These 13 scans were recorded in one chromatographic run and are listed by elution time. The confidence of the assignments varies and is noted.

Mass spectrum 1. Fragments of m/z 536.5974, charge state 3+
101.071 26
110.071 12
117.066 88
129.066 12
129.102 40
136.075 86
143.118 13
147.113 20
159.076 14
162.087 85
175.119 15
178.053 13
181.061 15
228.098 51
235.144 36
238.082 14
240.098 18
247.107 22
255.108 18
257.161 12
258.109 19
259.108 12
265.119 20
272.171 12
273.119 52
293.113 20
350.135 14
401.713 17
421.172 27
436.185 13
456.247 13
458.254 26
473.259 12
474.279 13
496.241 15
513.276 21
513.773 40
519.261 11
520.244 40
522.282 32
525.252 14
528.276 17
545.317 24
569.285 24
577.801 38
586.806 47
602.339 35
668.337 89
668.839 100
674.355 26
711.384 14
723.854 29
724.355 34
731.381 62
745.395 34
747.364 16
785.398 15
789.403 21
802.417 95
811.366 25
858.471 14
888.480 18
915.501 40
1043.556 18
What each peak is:
y1 +R	175.119
y6	731.381
y7 +A	802.417
y7(2+)	401.713
y8 +L	915.501
y8(2+)	458.254
y9 +Q	1043.556
y9(2+)	522.282
y10(2+) +E	586.806
y7-NH3	785.398
y9-H2O(2+)	513.276
y9-NH3(2+)	513.773
y10-H2O(2+)	577.801
immonium Q	101.071
Putative peptide: M(ox)REEQLAREAEAR isolated at M+3
Match confidence: good, 90%
Share of listed intensity explained: 26% | Observed mass: 1606.770 Da (M+3 peak)

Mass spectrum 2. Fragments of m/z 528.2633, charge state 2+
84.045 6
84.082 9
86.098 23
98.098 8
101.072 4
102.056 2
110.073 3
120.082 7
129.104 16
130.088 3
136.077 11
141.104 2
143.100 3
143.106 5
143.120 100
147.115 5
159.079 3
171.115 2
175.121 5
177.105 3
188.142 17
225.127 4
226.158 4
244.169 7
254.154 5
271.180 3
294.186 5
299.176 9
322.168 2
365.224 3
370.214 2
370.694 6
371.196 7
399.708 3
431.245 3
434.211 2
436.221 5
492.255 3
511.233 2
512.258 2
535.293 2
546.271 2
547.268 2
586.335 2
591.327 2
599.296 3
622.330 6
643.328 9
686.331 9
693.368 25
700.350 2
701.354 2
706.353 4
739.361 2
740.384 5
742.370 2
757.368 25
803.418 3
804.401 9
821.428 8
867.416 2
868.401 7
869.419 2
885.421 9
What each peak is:
y1 +K	147.115
y2 +F	294.186
y3 +A	365.224
y4 +M(ox)	512.258
y5 +S	599.296
y6 +S	686.331
y7 +A	757.368
y8 +Q	885.421
b1 +(cam)-I	171.115
b2 +Q	299.176
b3 +A	370.214
y1-H2O	129.104
y1-NH3	130.088
y5-CH4SO	535.293
y6-CH4SO	622.330
y7-CH4SO	693.368
y7-H2O	739.361
y8-CH4SO	821.428
y8-H2O	867.416
y8-NH3	868.401
y8-H2O(2+)	434.211
a1	143.120
a2	271.180
int. AS	159.079
immonium Q-NH3	84.045
immonium K-NH3	84.082
immonium L/I	86.098
immonium Q	101.072
immonium F	120.082
Putative peptide: (cam)-IQASSM(ox)AFK
Match confidence: good, 90%
Precursor mass error: +0.3 ppm | Share of listed intensity explained: 66% | Observed mass: 1054.512 Da

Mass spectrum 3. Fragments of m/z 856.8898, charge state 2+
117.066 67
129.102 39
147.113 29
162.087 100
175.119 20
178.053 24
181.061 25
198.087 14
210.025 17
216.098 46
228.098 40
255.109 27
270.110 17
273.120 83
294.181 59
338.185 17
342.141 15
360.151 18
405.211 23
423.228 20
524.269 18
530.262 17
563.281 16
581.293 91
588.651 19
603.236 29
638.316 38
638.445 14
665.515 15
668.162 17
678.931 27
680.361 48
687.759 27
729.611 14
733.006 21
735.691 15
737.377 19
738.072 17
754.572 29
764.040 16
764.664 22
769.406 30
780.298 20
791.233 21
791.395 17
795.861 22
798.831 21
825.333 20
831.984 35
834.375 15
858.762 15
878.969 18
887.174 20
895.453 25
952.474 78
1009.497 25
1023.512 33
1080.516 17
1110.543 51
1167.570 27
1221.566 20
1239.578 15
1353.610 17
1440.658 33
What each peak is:
y1 +K	147.113
y2 +F	294.181
y3 +E	423.228
y4 +T	524.269
y5 +G	581.293
y6 +V	680.361
y8 +SQ	895.453
y9 +G	952.474
y10 +A	1023.512
y11 +S	1110.543
y12 +E	1239.578
y14 +SN	1440.658
b2 +(cam)-SQ	273.120
b3 +S	360.151
b5 +NE	603.236
y1-H2O	129.102
y3-H2O	405.211
y5-H2O	563.281
y7-NH3	791.395
y12-H2O	1221.566
b2-H2O	255.109
b3-H2O	342.141
a1	117.066
int. QS-H2O	198.087
int. QS	216.098
Putative peptide: (cam)-SQSNESAGSQVGTEFK
Match confidence: fair, 70%
Observed mass: 1711.765 Da

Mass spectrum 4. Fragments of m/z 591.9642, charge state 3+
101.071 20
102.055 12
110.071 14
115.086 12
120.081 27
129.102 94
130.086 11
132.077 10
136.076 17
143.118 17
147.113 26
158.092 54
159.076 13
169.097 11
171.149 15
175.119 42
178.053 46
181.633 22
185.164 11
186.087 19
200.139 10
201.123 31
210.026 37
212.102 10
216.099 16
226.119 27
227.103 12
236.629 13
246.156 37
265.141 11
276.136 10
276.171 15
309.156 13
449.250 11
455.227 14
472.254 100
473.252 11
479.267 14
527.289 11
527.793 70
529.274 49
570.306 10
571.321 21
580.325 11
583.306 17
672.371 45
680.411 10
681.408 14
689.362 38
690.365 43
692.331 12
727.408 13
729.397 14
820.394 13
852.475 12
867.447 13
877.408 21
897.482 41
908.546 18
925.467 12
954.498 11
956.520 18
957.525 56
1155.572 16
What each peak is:
y1 +R	175.119
y2 +A	246.156
y4 +PE	472.254
y4(2+)	236.629
y5 +V	571.321
y6 +T	672.371
y8 +PQ	897.482
y8(2+)	449.250
y10 +EE	1155.572
b2 +(cam)-GA	186.087
b8	877.408
y4-NH3	455.227
a2	158.092
immonium Q	101.071
immonium E	102.055
immonium F	120.081
Putative peptide: (cam)-GASAFKEEPQTVPEAR
Match confidence: fair, 65%
Observed mass: 1772.871 Da

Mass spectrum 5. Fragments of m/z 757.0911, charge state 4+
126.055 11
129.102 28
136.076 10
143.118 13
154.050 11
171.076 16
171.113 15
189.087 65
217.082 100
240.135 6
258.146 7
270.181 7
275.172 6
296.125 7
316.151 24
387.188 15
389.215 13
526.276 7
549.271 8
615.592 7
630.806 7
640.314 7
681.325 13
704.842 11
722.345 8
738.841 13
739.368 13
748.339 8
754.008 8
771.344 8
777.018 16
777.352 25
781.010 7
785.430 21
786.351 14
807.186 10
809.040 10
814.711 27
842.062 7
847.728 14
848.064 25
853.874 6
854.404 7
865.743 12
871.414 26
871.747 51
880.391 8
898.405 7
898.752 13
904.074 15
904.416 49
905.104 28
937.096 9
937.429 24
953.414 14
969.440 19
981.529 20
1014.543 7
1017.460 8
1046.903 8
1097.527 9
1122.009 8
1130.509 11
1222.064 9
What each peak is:
y2 +QK	275.172
y3 +N	389.215
y4 +H	526.276
y5 +N	640.314
y7 +DV	854.404
y8 +D	969.440
y9 +K	1097.527
y9(2+)	549.271
y10(2+) +Y	630.806
y11(2+) +T	681.325
y12(2+) +D	738.841
y16(2+)	953.414
y17(2+) +K	1017.460
y19(2+) +PE	1130.509
y19(3+)	754.008
y22(3+) +VLS(ph)	880.391
y23(3+) +A	904.074
y24(3+) +V	937.096
b2 +SE	217.082
b3 +V	316.151
b4 +A	387.188
y1-H2O	129.102
y2-NH3	258.146
a2	189.087
int. VA-CO	143.118
int. VA	171.113
int. VAV	270.181
immonium Y	136.076
y24(3+) 13C	937.429
Putative peptide: SEVAVLS(ph)PEKAENDDTYKDDVNHNQK
Match confidence: good, 95%
Precursor mass error: +0.1 ppm | Share of listed intensity explained: 48% | Observed mass: 3024.335 Da

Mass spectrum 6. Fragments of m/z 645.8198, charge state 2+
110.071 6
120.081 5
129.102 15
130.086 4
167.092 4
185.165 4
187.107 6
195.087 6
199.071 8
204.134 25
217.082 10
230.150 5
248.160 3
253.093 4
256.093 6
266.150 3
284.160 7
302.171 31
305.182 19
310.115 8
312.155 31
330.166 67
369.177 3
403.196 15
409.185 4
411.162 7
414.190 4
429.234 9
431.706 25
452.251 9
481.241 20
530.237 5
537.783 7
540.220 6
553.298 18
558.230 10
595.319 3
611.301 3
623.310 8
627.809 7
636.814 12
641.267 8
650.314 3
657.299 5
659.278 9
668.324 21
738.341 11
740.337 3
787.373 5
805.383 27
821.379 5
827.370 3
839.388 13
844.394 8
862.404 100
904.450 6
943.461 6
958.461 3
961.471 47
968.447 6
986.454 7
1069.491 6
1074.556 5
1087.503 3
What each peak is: no assignments
Putative peptide: no peptide assigned
Observed mass: 1289.625 Da

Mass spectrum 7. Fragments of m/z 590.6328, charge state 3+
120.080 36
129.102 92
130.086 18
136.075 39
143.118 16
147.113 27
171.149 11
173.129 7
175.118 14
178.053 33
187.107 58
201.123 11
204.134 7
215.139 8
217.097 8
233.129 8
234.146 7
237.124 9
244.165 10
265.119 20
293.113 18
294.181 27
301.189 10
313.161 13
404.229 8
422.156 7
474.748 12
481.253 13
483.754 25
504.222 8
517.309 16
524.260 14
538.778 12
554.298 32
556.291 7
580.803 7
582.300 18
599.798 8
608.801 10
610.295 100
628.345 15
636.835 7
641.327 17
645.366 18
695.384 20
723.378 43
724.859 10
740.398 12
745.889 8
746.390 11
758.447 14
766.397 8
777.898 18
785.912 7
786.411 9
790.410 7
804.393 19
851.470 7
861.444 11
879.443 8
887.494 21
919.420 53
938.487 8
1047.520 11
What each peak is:
y1 +K	147.113
y2 +F	294.181
y4 +PY	554.298
y5 +S	641.327
y6 +Y	804.393
y7 +D	919.420
y8 +K	1047.520
y8(2+)	524.260
y9(2+) +I	580.803
b2 +(fo)-QR	313.161
b4 +PA	481.253
b5 +E	610.295
b6 +I	723.378
b7 +K	851.470
b8(2+) +D	483.754
b10(2+) +YS	608.801
y1-H2O	129.102
y1-NH3	130.086
b8-H2O(2+)	474.748
b10-H2O(2+)	599.798
a5	582.300
a6	695.384
immonium F	120.080
immonium Y	136.075
Putative peptide: (fo)-QRPAEIKDYSPYFK
Match confidence: good, 90%
Precursor mass error: -1.1 ppm | Share of listed intensity explained: 57% | Observed mass: 1768.877 Da

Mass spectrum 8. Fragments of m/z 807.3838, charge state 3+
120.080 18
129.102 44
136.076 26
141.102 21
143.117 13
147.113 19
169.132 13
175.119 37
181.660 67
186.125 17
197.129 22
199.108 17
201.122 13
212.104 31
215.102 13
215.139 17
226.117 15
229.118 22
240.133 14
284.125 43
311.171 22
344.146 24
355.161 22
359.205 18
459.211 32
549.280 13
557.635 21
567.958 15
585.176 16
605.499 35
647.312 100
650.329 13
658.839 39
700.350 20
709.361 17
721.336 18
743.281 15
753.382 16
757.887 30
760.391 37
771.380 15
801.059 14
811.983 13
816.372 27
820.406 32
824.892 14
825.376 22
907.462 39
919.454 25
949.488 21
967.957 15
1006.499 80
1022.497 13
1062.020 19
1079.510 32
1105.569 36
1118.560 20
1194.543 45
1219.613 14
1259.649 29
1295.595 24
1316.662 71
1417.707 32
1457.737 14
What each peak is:
y1 +R	175.119
y5	647.312
y6 +L	760.391
y7 +F	907.462
y8 +D	1022.497
y9 +G	1079.510
y10 +N(deam)	1194.543
y11 +T	1295.595
y15(2+)	825.376
b2 +LT	215.139
b4 +ED	459.211
b7 +LAQ	771.380
y15-H2O(2+)	816.372
b2-H2O	197.129
b7-H2O	753.382
int. PAD	284.125
int. PADA	355.161
immonium F	120.080
Putative peptide: LTEDLAQPADATN(deam)GDFLSQQER
Match confidence: good, 85%
Precursor mass error: +6.5 ppm | Share of listed intensity explained: 34% | Observed mass: 2419.130 Da

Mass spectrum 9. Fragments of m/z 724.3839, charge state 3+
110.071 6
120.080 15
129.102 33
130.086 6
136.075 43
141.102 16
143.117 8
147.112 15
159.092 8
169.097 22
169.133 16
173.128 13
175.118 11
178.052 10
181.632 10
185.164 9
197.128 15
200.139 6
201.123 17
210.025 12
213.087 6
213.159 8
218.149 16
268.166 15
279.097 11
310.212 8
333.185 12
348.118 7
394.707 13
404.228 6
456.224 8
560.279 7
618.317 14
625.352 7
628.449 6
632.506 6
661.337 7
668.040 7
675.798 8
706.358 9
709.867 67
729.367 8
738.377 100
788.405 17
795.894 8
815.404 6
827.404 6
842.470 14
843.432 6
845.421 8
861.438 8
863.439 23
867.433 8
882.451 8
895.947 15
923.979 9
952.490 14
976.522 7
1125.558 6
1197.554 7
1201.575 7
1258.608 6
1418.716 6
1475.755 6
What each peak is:
y1 +K	147.112
y2 +A	218.149
y10	1125.558
y12(2+) +PV	661.337
y13 +P	1418.716
y13(2+)	709.867
y14(2+) +D(cam)	795.894
y16(2+) +SI	895.947
y17(2+) +L	952.490
b2 +AP	169.097
b3 +V	268.166
b16(2+)	863.439
y1-H2O	129.102
y1-NH3	130.086
y2-H2O	200.139
y2-NH3	201.123
y15-H2O(2+)	843.432
a2	141.102
int. PVL	310.212
int. PPVHE	560.279
immonium H	110.071
Putative peptide: APVLSID(cam)PPVHEVEQGIDAK
Match confidence: fair, 70%
Observed mass: 2170.130 Da

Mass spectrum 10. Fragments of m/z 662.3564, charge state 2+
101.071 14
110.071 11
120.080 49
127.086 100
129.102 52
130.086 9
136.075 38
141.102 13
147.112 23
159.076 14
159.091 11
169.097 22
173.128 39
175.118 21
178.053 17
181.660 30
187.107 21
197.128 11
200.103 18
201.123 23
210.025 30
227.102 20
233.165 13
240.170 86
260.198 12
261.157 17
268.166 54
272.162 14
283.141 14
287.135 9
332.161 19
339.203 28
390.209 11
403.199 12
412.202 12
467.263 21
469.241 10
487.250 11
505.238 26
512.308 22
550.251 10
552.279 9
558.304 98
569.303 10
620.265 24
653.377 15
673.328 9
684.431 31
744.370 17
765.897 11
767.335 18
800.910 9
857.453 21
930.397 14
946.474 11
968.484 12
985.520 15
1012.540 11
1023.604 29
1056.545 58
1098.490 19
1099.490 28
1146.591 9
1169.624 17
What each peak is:
y1 +K	147.112
y4 +PWQ	558.304
y5 +D	673.328
y6 +A	744.370
y7 +L	857.453
y8 +Q	985.520
y9 +A	1056.545
y10 +L	1169.624
b2 +(cam)-PL	268.166
b3 +A	339.203
b4 +Q	467.263
y1-H2O	129.102
y1-NH3	130.086
y8-NH3	968.484
a1	127.086
a2	240.170
int. PWQ	412.202
immonium Q	101.071
immonium W	159.091
Putative peptide: (cam)-PLAQLADPWQK
Match confidence: good, 85%
Precursor mass error: -0.0 ppm | Share of listed intensity explained: 44% | Observed mass: 1322.698 Da

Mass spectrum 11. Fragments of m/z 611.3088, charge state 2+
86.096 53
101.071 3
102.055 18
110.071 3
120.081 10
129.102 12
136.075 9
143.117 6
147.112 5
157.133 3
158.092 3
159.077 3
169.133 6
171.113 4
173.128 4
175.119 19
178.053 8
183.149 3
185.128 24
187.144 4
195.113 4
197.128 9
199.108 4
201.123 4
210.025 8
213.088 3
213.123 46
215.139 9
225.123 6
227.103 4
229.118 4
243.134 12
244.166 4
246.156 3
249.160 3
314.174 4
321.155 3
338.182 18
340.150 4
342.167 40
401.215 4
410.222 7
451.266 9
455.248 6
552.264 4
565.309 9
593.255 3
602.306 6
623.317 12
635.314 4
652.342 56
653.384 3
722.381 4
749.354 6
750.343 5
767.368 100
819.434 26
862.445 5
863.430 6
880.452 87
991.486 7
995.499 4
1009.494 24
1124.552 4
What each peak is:
y1 +R	175.119
y2 +Y	338.182
y3 +L	451.266
y4 +N	565.309
y5 +S	652.342
y6 +D	767.368
y7 +L	880.452
y8 +E	1009.494
b2 +(fo)-AL	213.123
b3 +E	342.167
b4 +L	455.248
y1-NH3	158.092
y2-NH3	321.155
y5-NH3	635.314
y6-H2O	749.354
y6-NH3	750.343
y7-H2O	862.445
y7-NH3	863.430
y8-H2O	991.486
b2-H2O	195.113
b5-H2O	552.264
a2	185.128
a3	314.174
precursor-H2O(2+)	602.306
int. LD-CO	201.123
int. LE-CO	215.139
int. LE-H2O	225.123
int. LD	229.118
int. LE	243.134
immonium L/I	86.096
immonium E	102.055
immonium Y	136.075
Putative peptide: (fo)-ALELDSNLYR
Match confidence: good, 85%
Precursor mass error: -0.5 ppm | Share of listed intensity explained: 77% | Observed mass: 1220.603 Da

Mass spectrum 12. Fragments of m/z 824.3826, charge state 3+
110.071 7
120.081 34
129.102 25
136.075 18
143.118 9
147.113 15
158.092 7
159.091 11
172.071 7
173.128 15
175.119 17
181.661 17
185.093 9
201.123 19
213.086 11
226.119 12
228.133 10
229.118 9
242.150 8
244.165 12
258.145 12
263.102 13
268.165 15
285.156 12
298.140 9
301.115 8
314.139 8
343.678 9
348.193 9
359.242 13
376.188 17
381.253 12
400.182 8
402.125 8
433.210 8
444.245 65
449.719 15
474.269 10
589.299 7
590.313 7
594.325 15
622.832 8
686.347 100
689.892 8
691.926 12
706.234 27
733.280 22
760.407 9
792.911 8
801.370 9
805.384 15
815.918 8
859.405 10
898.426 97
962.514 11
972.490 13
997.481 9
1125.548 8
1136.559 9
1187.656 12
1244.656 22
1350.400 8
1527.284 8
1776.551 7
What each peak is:
y1 +R	175.119
y3 +LA	359.242
y4 +D	474.269
y5 +D	589.299
y6 +P	686.347
y6(2+)	343.678
y7 +D	801.370
y8 +P	898.426
y8(2+)	449.719
y9 +V	997.481
y10 +Q	1125.548
b2 +(fo)-SF	263.102
b3 +L	376.188
b4 +G	433.210
y1-NH3	158.092
a3	348.193
int. LGN	285.156
int. DGQ	301.115
int. LGND	400.182
int. GNDD	402.125
immonium F	120.081
Putative peptide: (fo)-SFLGNDDIGNLDGQVPDPDDLAR
Match confidence: fair, 80%
Alternatives: S(fo)FLGNDDIGNLDGQVPDPDDLAR, speculative, 10%
Too few site-determining ions to place the modification firmly.
Observed mass: 2470.126 Da

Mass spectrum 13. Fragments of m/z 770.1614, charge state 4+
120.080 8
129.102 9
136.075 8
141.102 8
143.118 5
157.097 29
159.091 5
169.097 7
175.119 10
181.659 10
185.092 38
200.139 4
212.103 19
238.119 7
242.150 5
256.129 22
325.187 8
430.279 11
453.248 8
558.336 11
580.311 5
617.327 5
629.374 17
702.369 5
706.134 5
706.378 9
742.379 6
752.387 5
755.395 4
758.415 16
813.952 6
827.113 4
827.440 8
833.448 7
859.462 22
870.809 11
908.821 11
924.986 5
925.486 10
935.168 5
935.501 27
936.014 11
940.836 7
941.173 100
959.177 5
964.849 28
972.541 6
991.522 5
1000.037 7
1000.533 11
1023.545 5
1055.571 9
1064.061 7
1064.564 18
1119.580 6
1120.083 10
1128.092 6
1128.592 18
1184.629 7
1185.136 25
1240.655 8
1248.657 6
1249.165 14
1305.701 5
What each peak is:
y1 +R	175.119
y4 +AAL	430.279
y5 +Q	558.336
y6 +A	629.374
y7 +E	758.415
y8 +T	859.462
y9 +L	972.541
y14(2+)	813.952
y16(2+) +KD	935.501
y17(2+) +E	1000.037
y18(2+) +Q	1064.061
y19(2+) +Q	1128.092
y19(3+)	752.387
y20(2+) +L	1184.629
y21(2+) +Q	1248.657
y24(3+) +PNI	940.836
b2 +SP	185.092
b3 +A	256.129
b6 +PNI	580.311
y17-NH3(2+)	991.522
y19-NH3(2+)	1119.580
b3-H2O	238.119
a2	157.097
int. PNI	325.187
int. PNIQ	453.248
y24(3+) 13C	941.173
y17(2+) 13C	1000.533
y18(2+) 13C	1064.564
y19-NH3(2+) 13C	1120.083
y19(2+) 13C	1128.592
y20(2+) 13C	1185.136
y21(2+) 13C	1249.165
Putative peptide: SPAPNIQLQQEKDRLQQELTEAQAALR isolated at M+2
Match confidence: firm, 98%
Share of listed intensity explained: 66% | Observed mass: 3076.616 Da (M+2 peak)

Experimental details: The material is from Mus musculus. Recorded for this sample: material: keratinocytes; genotype: Cre-inducible TurboID-MAP3K1 transgenic. Peptides were produced with trypsin as the protease. MS2 spectra: HCD, acquired on Orbitrap Eclipse.